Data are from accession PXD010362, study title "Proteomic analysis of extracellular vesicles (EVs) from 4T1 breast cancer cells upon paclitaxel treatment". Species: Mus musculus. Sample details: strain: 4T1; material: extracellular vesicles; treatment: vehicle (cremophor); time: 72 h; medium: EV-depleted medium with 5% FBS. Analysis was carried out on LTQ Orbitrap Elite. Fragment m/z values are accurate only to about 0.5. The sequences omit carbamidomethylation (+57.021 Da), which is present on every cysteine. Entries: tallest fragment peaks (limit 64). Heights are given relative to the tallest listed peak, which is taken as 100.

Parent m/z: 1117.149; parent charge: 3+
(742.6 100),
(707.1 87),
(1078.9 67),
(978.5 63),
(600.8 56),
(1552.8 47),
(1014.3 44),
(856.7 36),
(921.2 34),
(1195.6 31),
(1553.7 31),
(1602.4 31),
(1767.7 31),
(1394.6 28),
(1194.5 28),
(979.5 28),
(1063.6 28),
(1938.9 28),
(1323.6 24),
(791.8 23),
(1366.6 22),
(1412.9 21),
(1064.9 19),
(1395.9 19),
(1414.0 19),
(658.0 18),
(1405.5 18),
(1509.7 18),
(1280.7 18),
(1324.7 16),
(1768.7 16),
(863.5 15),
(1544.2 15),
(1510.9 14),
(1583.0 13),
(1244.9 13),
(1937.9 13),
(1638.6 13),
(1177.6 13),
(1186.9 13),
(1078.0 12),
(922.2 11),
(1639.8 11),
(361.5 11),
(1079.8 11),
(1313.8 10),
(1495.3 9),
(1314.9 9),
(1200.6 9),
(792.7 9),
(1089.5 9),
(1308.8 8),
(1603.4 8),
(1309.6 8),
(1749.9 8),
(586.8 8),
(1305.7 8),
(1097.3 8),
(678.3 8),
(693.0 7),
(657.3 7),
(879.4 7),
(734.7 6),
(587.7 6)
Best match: [Ammonia-loss]-CGSGPVHISGQHLVAVEEDAESEDEDEEDVK
P(correct): 99%
Other contenders: none
Modifications: ammonia loss on the N-terminus
Monoisotopic mass: 3348.4212 Da
Matched intensity: 77%
Backbone bonds with an ion: 19 of 30
From protein: Nucleophosmin (Npm1, Q61937)
Protein positions: 104-134
Taxon: Mus musculus
Observed mass: 3348.425 Da
Peaks accounted for: 742.6 b15^2, 707.1 b14^2, 1078.9 b21^2, 978.5 y8, 600.8 b12^2, 1552.8 b29^2, 1014.3 b20^2, 856.7 b17^2, 921.2 b18^2, 1602.4 b30^2, 1767.7 y15, 1394.6 y12, 1194.5 y10, 979.5 y8+i, 1063.6 b11, 1323.6 y11, 791.8 b23^3 or b16^2, 1412.9 b14, 1414.0 b14+i, 1405.5 y25^2, 1509.7 y13, 1324.7 y11+i, 1768.7 y15+i, 863.5 y7, 1510.9 y13+i, 1583.0 b16, 1937.9 y17, 1638.6 y14, 1177.6 y10-NH3 or b23-H2O^2, 1186.9 b23^2, 1639.8 y14+i, 361.5 y3, 1313.8 b13, 1495.3 b28^2, 1314.9 b13+i, 1200.6 b12, 1089.5 y9-H2O, 1308.8 b25^2, 1749.9 y15-H2O, 1305.7 y11-H2O, 678.3 b7, 657.3 b13^2